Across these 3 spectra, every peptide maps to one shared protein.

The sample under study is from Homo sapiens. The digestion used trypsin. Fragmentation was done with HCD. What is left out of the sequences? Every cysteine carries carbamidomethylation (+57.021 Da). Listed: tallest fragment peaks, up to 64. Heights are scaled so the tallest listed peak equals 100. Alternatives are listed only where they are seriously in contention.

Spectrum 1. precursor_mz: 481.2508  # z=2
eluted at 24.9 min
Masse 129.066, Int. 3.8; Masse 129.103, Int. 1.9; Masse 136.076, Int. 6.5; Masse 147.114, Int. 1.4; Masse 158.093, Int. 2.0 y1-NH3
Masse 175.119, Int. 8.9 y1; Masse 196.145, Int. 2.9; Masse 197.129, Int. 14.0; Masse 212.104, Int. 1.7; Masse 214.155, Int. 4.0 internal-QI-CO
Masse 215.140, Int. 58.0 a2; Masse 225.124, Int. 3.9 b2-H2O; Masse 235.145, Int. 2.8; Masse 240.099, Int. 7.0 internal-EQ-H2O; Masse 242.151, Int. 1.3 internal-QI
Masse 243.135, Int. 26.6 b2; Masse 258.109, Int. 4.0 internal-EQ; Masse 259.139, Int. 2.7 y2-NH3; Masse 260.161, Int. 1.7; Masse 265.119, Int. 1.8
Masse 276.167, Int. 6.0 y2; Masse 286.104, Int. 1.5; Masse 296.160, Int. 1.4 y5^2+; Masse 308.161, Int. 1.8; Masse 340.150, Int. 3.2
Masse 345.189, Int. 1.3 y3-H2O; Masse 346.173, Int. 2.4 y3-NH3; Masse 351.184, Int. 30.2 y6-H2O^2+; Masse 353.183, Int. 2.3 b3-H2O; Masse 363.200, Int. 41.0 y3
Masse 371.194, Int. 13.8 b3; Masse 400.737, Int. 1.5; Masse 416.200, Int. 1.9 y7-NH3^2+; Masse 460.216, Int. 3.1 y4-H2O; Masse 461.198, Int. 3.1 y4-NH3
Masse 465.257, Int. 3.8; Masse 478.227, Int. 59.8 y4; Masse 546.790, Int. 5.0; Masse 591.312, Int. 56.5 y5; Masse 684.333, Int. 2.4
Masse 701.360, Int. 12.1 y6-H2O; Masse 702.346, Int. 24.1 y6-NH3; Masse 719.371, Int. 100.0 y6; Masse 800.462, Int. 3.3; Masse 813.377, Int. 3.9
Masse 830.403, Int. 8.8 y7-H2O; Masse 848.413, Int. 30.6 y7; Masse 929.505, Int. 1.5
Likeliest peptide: LEQIN[+0.9840]STR - very strong

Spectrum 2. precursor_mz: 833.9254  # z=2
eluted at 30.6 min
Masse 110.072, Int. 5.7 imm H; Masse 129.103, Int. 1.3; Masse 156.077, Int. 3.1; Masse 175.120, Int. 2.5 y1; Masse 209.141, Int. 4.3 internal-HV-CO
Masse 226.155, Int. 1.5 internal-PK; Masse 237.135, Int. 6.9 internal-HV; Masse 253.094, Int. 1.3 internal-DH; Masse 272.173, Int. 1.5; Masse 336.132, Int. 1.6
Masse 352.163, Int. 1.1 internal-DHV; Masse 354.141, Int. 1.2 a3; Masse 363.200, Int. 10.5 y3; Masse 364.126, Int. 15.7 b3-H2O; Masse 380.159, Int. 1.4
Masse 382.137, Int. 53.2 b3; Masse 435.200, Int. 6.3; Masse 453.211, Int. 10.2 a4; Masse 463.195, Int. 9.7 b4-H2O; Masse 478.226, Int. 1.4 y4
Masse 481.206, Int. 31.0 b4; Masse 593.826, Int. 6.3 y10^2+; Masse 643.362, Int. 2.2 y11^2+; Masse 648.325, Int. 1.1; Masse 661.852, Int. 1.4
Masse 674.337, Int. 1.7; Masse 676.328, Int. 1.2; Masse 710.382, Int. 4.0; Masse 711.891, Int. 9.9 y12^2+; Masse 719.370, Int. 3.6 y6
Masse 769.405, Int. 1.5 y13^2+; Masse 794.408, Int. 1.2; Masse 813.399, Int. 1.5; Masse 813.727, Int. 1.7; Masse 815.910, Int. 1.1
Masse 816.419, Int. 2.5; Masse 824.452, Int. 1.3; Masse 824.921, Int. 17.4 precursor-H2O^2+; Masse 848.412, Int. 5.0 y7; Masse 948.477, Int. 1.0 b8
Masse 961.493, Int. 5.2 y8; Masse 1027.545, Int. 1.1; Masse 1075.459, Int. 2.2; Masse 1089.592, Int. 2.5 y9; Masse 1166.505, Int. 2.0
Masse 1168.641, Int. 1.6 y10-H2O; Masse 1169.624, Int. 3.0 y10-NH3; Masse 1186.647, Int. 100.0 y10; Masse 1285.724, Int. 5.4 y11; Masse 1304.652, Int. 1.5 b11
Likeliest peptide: EDHVPKLEQIN[+0.9840]STR - very strong

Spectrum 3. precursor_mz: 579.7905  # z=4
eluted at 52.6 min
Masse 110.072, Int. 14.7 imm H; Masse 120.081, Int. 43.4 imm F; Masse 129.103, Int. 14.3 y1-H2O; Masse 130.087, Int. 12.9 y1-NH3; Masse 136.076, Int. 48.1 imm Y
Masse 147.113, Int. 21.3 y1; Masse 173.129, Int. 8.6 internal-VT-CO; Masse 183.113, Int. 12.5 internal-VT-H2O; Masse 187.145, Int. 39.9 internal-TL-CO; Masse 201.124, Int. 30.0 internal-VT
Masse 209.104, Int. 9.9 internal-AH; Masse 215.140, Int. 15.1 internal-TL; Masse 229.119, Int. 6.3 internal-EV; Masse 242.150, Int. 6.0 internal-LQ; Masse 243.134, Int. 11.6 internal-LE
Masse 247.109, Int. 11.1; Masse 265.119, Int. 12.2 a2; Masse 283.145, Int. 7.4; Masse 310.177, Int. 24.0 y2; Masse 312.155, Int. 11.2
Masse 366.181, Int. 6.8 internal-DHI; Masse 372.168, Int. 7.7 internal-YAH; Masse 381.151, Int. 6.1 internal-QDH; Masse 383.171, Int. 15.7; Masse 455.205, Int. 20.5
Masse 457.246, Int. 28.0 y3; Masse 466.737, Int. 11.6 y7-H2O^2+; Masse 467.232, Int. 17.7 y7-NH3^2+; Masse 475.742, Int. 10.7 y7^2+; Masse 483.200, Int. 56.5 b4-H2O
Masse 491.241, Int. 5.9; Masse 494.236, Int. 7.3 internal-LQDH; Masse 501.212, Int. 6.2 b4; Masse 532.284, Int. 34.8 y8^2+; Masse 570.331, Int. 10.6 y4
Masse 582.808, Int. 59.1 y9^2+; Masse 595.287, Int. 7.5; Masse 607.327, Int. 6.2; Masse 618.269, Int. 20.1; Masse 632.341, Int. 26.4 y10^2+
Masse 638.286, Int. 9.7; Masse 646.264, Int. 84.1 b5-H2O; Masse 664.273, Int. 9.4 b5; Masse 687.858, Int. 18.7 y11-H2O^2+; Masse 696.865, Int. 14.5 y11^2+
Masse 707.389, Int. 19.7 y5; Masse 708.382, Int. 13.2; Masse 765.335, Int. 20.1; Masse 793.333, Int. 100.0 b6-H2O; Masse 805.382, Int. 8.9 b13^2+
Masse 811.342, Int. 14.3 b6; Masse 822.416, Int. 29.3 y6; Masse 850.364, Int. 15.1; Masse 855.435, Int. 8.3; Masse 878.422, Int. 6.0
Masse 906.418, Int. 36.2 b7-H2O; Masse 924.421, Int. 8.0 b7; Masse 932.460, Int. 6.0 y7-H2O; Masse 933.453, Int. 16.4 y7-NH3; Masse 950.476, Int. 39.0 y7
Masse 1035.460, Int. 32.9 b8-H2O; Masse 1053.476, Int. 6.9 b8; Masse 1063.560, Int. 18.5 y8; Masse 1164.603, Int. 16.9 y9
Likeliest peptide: EYAHYFLEVTLQDHIFYK - very strong

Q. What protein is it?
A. Cyclin-J-like protein (CCNJL, Q8IV13).

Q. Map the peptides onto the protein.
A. EDHVPKLEQINSTR (148-161), LEQINSTR (154-161), EYAHYFLEVTLQDHIFYK (231-248).

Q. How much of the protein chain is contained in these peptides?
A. Residues covered: 32; residues in the protein: 435; coverage: 7%.